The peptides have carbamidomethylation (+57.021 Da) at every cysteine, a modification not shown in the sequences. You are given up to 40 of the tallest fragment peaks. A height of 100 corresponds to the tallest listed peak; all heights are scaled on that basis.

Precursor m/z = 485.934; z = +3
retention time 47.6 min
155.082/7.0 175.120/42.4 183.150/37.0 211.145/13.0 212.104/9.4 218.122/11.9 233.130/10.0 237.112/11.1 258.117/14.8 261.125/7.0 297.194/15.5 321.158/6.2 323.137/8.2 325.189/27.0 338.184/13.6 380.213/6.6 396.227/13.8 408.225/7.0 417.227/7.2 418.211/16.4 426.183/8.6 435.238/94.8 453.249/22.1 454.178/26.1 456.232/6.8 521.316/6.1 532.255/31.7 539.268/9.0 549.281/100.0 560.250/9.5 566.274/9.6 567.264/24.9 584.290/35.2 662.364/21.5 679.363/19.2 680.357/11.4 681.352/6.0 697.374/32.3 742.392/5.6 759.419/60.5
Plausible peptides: {"GPGLQMLPINPYR": 0.99}
Mods: none
Monoisotopic mass: 1454.7704 Da
Intensity explained: 85%
Source protein: Leucine-rich repeat transmembrane protein FLRT1 (FLRT1, Q9NZU1)
Protein positions: 616-628
Taxon: Homo sapiens
Annotation: b2 (155.082), y1 (175.120), int LP-28 (183.150), int LP (211.145), b3 (212.104), y3^2 (218.122), int PY-28 (233.130), int PY (261.125), a4 (297.194), y2-17 (321.158), b4 (325.189), y2 (338.184), y6^2 (380.213), int PGLQ (396.227), y3-18 (417.227), y3-17 (418.211), y3 (435.238), b5 (453.249), y4-17 (532.255), y4 (549.281), b6-18 (566.274), b6-17 (567.264), b6 (584.290), y5 (662.364), b7-18 (679.363), b7 (697.374), y6-17 (742.392), y6 (759.419)

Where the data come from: Source organism: Homo sapiens. Proteolytic enzyme: trypsin. Fragmentation method: HCD.